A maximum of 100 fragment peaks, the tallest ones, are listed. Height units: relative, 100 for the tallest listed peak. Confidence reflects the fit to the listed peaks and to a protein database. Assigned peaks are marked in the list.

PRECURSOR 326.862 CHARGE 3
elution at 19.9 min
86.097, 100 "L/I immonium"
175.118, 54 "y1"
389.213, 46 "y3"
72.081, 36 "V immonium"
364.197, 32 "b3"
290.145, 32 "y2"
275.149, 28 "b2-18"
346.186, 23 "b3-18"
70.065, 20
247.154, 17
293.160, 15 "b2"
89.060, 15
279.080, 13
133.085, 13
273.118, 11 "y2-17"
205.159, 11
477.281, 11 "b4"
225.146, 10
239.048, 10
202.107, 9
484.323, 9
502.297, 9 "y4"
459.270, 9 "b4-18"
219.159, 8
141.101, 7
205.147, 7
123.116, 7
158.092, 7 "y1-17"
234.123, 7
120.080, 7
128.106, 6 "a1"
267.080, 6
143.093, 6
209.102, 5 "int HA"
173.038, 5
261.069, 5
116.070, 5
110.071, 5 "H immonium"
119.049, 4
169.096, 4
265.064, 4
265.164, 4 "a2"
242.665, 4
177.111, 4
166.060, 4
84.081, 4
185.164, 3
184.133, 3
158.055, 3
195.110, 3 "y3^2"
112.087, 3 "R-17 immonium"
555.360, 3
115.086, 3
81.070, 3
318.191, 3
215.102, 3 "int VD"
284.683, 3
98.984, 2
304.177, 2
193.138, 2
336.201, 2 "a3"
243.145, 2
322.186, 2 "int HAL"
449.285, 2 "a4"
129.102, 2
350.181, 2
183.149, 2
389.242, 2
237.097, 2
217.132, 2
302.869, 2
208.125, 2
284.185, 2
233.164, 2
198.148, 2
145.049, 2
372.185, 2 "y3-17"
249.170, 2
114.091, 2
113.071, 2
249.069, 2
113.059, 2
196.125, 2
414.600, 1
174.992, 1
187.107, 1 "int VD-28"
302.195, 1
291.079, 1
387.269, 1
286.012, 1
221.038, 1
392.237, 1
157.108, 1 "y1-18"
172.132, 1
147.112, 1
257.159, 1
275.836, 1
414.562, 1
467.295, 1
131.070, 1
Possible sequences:
* (ac)-IHALLVDR | 0.80
Precursor neutral mass: 977.564 Da

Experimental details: Derived from Mus musculus. The proteins had been digested by trypsin. Instrument used: Q Exactive. Fragmentation used: HCD.